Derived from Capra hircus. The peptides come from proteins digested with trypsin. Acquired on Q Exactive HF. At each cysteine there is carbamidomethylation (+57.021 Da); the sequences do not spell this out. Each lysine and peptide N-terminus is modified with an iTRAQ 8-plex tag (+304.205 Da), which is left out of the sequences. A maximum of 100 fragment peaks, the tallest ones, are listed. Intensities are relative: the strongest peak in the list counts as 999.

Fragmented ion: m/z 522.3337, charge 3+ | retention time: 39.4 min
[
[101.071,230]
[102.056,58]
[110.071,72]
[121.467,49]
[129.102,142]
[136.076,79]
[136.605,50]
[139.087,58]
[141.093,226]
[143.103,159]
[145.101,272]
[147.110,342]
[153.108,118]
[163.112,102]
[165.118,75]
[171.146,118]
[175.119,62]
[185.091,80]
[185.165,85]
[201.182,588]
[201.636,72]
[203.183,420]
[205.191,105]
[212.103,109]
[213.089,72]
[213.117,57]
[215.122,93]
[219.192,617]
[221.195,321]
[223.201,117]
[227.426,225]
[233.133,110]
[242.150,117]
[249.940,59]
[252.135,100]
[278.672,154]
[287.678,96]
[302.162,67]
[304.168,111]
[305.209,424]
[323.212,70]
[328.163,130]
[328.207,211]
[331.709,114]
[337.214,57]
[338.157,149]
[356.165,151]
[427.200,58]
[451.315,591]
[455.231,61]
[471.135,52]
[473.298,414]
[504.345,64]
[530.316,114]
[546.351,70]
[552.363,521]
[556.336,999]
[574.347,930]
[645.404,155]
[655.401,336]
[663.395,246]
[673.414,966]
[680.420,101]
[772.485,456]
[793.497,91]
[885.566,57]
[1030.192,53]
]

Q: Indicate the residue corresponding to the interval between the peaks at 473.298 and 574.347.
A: Measured gap 101.049 versus residue mass 101.048: a match to threonine (T).

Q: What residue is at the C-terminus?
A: Residue: lysine (K).

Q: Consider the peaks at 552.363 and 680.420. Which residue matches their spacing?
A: The spacing of 128.057 matches glutamine (Q), whose residue mass is 128.059.

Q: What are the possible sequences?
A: PATVVLQTK 0.99

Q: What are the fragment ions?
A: 101.071 (Imm-Q), 242.150 (internal LQ), 305.209 (whole tag), 331.709 (y(3)-H2O^2), 451.315 (y(1)), 473.298 (b(2)), 546.351 (a(3)), 552.363 (y(2)), 556.336 (b(3)-H2O), 574.347 (b(3)), 655.401 (b(4)-H2O), 663.395 (y(3)-NH3), 673.414 (b(4)), 680.420 (y(3)), 772.485 (b(5)), 793.497 (y(4)), 885.566 (b(6))

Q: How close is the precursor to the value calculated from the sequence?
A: With a calculated m/z of 522.3343, the error comes to -1.1 ppm.

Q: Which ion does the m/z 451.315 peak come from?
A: m/z 451.315 is due to y(1), that is, the last residue (K), charge 1+.

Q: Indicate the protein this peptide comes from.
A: Neutral alpha-glucosidase AB (GANAB, A0A452FP43), residues 922 to 930 (shared; other genes: 2).

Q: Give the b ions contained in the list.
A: b2, b3, b4, b5 and b6.